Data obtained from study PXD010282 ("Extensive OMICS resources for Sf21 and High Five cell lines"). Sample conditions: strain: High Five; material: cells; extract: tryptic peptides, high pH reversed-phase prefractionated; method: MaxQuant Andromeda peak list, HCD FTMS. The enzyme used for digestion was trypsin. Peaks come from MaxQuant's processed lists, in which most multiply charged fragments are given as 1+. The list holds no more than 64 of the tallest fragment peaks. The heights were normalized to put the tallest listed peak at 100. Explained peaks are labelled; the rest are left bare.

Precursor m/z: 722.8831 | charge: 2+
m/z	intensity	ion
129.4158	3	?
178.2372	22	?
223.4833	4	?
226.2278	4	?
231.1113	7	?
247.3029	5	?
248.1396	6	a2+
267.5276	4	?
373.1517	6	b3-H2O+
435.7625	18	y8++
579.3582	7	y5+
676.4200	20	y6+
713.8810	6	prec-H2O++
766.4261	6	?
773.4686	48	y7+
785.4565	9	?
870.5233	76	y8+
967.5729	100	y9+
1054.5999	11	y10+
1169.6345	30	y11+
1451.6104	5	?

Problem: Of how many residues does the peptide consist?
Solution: Peptide length = 13 residues.

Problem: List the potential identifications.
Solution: QFDSPPPPPPLPR
P(correct): 0.99

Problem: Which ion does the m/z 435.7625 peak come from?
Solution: m/z 435.7625 = y8++; the last 8 residues (PPPPPLPR), charge 2+.

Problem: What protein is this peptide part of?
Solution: SFRICE_001858 (SFRICE_001858, A0A2H1V7H1, Spodoptera frugiperda), residues 420 to 432 (not unique: other genes encoding it, 2).

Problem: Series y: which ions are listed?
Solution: y5, y6, y7, y8, y9, y10 and y11.

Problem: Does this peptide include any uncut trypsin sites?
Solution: No.